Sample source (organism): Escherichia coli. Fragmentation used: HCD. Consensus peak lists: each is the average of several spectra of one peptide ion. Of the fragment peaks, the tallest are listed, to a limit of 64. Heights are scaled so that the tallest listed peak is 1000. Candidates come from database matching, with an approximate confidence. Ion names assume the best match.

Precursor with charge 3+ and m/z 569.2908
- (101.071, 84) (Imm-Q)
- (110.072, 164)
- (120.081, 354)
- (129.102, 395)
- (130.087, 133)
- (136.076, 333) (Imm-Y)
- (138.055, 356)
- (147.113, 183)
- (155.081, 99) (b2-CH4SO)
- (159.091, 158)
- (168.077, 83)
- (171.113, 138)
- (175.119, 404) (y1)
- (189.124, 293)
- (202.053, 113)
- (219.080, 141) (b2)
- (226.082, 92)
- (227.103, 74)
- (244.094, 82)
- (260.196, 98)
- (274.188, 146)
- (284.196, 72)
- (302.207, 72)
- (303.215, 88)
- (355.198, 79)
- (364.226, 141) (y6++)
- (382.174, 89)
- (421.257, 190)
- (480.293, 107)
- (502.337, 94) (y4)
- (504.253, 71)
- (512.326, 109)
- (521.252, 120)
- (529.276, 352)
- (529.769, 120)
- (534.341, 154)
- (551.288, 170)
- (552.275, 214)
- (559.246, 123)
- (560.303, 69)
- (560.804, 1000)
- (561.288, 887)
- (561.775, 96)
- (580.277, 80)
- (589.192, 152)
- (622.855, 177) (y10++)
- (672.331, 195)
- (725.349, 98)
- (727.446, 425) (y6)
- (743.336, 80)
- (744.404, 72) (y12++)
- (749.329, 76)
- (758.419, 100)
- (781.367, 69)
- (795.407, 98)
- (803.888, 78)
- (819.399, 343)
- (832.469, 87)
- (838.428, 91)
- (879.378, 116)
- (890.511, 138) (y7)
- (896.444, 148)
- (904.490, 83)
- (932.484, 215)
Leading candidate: AM(+15.99)ENPEKYPQLTIR (90%)
Mods: oxidation on M2
Elemental formula: C74H120N20O24S
Calculated mass: 1704.8505 Da
Protein match: Formate acetyltransferase 1 (pflB, P09373)
Residues: 719-732
Species: Escherichia coli
Residues the ladder does not order: A1-M2, E3-N4, P5-K7, P9-Q10, L11-I13